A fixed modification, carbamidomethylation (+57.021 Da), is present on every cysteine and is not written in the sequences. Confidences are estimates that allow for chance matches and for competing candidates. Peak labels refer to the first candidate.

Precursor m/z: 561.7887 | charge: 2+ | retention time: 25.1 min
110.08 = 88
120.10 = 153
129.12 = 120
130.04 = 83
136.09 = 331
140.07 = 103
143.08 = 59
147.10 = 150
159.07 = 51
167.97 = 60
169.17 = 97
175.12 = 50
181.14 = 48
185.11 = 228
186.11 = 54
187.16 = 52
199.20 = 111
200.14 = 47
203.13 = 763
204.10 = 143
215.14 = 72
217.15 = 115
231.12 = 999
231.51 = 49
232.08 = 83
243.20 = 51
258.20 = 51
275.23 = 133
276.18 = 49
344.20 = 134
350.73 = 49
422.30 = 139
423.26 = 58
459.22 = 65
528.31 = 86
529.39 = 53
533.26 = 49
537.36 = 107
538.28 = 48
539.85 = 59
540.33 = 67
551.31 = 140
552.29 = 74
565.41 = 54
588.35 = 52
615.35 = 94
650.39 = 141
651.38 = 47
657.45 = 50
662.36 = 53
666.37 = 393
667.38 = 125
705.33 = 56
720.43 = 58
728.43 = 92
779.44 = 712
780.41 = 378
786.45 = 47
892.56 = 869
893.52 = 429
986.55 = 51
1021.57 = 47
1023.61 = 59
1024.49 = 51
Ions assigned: 147.10 y1, 275.23 y3, 422.30 y4, 551.31 y5, 666.37 y6, 779.44 y7, 892.56 y8, 1021.57 y9, 231.12 b2, 344.20 b3, 129.12 y1-H2O, 258.20 y3-NH3, 533.26 y5-H2O, 203.13 a2, 120.10 imm F, 667.38 y6 iso1, 780.41 y7 iso1, 893.52 y8 iso1
Possible identities:
* TEIIDEFGAK [highly likely, 95%]
Elemental formula: C50H79N11O18
Theoretical neutral mass: 1121.5605 Da
Precursor mass error: +2.1 ppm
Explained intensity: 62%
Measured neutral mass: 1121.563 Da

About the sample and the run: Material from Nitrosopumilus maritimus SCM1 was analysed. The sample: strain: SCM1; material: whole cells; medium: trace metal clean medium with 1 mM ammonia. Protease used: trypsin. Instrument of acquisition: Orbitrap Fusion. The fragment scans are low resolution (about ±0.5 m/z).